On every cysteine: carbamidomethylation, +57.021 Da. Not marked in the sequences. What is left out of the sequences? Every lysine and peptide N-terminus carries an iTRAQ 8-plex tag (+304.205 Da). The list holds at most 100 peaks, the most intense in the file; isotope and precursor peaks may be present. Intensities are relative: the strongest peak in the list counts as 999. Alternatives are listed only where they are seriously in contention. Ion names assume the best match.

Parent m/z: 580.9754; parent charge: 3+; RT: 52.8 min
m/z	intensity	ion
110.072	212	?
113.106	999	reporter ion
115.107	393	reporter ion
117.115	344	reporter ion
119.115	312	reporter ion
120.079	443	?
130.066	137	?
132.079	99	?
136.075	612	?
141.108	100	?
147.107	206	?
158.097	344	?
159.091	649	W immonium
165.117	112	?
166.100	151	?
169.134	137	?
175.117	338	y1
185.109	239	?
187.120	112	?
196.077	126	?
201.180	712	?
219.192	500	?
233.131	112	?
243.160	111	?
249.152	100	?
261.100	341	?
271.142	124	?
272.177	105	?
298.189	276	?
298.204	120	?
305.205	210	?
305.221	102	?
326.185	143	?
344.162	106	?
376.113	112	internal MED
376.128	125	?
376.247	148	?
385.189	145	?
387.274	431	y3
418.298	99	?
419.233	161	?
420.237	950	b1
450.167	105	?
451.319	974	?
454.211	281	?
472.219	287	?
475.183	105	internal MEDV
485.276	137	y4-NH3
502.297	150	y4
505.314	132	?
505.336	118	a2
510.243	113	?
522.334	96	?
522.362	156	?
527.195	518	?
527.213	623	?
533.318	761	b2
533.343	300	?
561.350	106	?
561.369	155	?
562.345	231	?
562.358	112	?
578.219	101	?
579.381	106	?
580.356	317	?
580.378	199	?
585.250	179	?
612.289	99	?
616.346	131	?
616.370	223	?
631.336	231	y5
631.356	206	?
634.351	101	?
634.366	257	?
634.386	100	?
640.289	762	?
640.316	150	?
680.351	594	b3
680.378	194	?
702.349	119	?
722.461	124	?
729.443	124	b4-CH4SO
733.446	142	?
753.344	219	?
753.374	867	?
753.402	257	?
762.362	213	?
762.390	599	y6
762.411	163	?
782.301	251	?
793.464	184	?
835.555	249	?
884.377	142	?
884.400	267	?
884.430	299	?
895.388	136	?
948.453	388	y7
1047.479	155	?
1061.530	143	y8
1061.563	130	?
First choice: DLM(ox)LWMEDVIR
How sure: 0.90
PTMs: oxidation on M3
Theoretical neutral mass: 1739.8893 Da
Mass error: +8.6 ppm
Explained intensity: 30%
Bonds covered: 9 of 10
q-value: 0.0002
From protein: Spectrin beta chain (SPTBN1, A0ABI7VQT8)
Location: 1924-1934

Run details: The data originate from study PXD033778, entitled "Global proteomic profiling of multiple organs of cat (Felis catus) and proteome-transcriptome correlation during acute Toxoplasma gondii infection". Biological source: Felis catus. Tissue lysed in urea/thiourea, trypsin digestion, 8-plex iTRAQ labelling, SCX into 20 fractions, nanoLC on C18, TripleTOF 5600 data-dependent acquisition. Experimental condition: time: 7 days post-infection. The sample was digested using trypsin. Measurements were performed with TripleTOF 5600 as the instrument.